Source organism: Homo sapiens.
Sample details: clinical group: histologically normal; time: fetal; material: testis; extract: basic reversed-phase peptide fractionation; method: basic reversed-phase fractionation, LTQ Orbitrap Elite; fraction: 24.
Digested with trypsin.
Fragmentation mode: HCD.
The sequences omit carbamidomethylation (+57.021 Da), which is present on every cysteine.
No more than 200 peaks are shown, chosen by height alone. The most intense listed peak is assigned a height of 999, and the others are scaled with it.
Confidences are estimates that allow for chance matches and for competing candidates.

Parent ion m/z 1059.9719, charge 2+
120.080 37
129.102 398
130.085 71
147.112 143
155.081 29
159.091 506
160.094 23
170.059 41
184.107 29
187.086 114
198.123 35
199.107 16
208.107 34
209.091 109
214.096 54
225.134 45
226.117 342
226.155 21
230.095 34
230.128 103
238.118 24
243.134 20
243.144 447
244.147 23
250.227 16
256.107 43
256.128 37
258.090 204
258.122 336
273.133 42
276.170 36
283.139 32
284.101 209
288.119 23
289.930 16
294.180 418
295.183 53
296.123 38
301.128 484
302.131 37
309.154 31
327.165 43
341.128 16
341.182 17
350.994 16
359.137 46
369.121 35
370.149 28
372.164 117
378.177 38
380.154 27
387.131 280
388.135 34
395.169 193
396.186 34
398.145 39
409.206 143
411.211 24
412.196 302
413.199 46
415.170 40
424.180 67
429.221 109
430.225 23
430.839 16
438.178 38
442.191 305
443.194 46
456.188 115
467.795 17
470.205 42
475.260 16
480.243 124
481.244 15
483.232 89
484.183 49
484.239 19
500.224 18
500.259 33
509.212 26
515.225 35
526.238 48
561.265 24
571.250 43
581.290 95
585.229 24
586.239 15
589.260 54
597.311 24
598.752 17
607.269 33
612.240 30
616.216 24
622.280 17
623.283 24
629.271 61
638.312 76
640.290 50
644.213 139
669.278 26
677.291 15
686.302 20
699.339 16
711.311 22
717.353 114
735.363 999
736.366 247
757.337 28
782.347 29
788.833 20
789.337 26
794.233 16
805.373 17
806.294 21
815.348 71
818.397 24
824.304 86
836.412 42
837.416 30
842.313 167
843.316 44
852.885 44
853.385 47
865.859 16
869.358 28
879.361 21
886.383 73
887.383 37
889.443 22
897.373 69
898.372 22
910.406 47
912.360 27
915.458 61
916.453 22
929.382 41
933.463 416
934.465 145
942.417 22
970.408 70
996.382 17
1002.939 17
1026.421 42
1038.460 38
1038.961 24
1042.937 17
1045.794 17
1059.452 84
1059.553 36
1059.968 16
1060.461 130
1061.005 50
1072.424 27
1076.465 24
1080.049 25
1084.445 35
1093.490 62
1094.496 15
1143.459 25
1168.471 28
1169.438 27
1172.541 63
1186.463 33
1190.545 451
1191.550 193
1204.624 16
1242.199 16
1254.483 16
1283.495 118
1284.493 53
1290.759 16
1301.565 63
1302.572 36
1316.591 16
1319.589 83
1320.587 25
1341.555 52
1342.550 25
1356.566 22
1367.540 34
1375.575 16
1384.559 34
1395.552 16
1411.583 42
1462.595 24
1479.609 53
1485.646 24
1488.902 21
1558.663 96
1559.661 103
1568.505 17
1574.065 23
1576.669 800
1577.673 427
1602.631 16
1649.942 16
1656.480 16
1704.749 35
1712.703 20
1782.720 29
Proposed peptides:
#1 [+43.0058]-AWNKPCEPCPTPGTADFK - 0.99
Mods: carbamylation on the N-terminus | Calculated mass: 2117.9299 Da | Precursor mass error: -0.3 ppm | Share of listed intensity explained: 65% | Backbone bonds with an ion: 17 of 17 | Measured neutral mass: 2117.929 Da | Order taken from the database: none
Fragment assignments:
imm(F) 120.080
y1-H2O 129.102
y1-NH3 130.085
y1 147.112
internal-PG 155.081
imm(W) 159.091
imm(W) isotope 160.094
internal-PT 199.107
internal-KP 226.155
internal-PC-CO 230.095
internal-TPG-H2O 238.118
internal-NK 243.144
internal-NK isotope 244.147
internal-TPG 256.128
internal-PC 258.090
a2 273.133
y2-H2O 276.170
internal-TAD 288.119
y2 294.180
y2 isotope 295.183
b2 301.128
b2 isotope 302.131
internal-PGTA 327.165
internal-CPT-H2O 341.128
internal-CPT 359.137
internal-PCE-H2O 369.121
internal-PCE 387.131
internal-PCE isotope 388.135
b3-NH3 398.145
y3 409.206
b3 415.170
internal-WNK 429.221
internal-WNK isotope 430.225
internal-PGTAD 442.191
internal-PGTAD isotope 443.194
internal-PCPT 456.188
y4 480.243
y4 isotope 481.244
internal-PCEP 484.183
internal-NKPC 500.224
internal-KPCE 515.225
b4-NH3 526.238
y5 581.290
b9-NH3²⁺ 585.229
internal-PGTADF 589.260
y6 638.312
internal-PCEPC 644.213
y7-H2O 717.353
y7 735.363
y7 isotope 736.366
y14²⁺ 788.833
y14²⁺ isotope 789.337
y8-H2O 818.397
y8 836.412
y8 isotope 837.416
y15²⁺ 852.885
y15²⁺ isotope 853.385
b7-NH3 912.360
y9-H2O 915.458
y9-H2O isotope 916.453
b7 929.382
y9 933.463
y9 isotope 934.465
y17²⁺ 1002.939
prec²⁺ 1059.968
y10-NH3 1076.465
y10 1093.490
y10 isotope 1094.496
b9-H2O 1168.471
b9-NH3 1169.438
y11-H2O 1172.541
b9 1186.463
y11 1190.545
y11 isotope 1191.550
y12-H2O 1301.565
y12-H2O isotope 1302.572
y12 1319.589
y12 isotope 1320.587
a11 1356.566
b11-NH3 1367.540
b11 1384.559
y13-NH3 1462.595
y13 1479.609
y14-H2O 1558.663
y14-H2O isotope 1559.661
y14 1576.669
y14 isotope 1577.673
y15 1704.749